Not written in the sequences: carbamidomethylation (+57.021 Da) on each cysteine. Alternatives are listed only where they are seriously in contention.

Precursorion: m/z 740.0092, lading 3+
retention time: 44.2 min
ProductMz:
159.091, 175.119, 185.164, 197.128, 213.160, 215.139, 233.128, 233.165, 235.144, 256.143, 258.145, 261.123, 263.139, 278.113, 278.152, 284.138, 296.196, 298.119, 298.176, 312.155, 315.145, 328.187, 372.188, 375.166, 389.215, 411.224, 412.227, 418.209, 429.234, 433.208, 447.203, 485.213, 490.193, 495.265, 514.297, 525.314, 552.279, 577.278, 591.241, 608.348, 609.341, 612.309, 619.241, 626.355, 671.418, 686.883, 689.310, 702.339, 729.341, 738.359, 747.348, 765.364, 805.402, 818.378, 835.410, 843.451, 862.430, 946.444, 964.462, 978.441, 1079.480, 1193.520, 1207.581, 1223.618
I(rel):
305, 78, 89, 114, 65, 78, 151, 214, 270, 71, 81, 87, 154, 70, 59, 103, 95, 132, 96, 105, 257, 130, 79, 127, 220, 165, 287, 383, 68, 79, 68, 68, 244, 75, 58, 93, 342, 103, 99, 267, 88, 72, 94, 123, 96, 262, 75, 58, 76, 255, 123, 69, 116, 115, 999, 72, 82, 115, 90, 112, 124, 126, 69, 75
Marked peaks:
835.41: y6
418.21: y6^2
552.28: y4
159.09: immonium W
235.14: a2
315.15: internal WQ
738.36: y5
490.19: internal PYND
389.22: y3
263.14: b2
233.13: internal PY-CO
375.17: internal PYN
1193.52: y9
1079.48: y8
747.35: b6-H2O
946.44: y7-H2O
818.38: y6-NH3
978.44: y15^2
577.28: b4
284.14: internal PW
964.46: y7
261.12: internal PY
258.15: y2-NH3
372.19: y3-NH3
689.31: internal PWYNQ
256.14: internal PW-CO
278.11: internal YN
765.36: b6
447.20: internal PWY
Best match: YVWQSTPYNDEPWYNQK
Confidence: 90%
Chemical formula: C104H136N24O31
Calculated monoisotopic mass: 2216.9803 Da
Precursor mass error: +11.5 ppm
Explained intensity: 58%
Bond coverage: 10 of 16
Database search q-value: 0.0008
From protein: Phospholipid-transporting ATPase IG (ATP11C, Q8NB49)
Residues: 314-330
Neutral mass: 2217.006 Da

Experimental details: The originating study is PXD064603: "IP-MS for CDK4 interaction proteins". organism=Homo sapiens. Sample details: strain: HEK-293T; material: cells; genotype: Flag empty vector; treatment: anti-Flag immunoprecipitation; time: 48 h after transfection; extract: Flag M2-agarose pull-down, SDS-PAGE. Protease: trypsin. Tandem mass spectra were obtained on Orbitrap Fusion Lumos by means of HCD fragmentation.